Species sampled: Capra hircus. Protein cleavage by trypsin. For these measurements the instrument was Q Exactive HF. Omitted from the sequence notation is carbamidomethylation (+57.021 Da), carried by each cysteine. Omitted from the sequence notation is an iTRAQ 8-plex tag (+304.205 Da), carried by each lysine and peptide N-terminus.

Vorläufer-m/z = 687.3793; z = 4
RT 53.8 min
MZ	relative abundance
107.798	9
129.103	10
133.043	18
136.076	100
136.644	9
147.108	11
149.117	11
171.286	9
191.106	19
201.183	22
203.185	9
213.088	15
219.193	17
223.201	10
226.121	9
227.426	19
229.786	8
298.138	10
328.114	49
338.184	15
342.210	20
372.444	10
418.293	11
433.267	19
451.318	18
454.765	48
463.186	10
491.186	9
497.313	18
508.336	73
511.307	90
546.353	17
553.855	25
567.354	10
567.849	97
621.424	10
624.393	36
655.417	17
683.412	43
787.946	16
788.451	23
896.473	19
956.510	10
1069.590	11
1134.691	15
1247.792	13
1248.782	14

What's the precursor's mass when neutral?
With 1.00728 as the proton mass, (m/z − 1.00728) × 4 = 2745.488 Da.

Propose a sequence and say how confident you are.
1. QLHPQLLLPDDYLDCLGK (confidence 99%)

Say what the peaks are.
Imm-C(cam) (133.043) | Imm-Y (136.076) | internal PD (213.088) | internal PDD (328.114) | b3++ (342.210) | b1 (433.267) | y1 (451.318) | b5++ (454.765) | y2 (508.336) | b6++ (511.307) | b2 (546.353) | b7++ (567.849) | y3 (621.424) | b8++ (624.393) | a3 (655.417) | b3 (683.412) | b11++ (787.946) | b11++ iso1 (788.451) | y5 (896.473) | b7 (1134.691) | b8 (1247.792)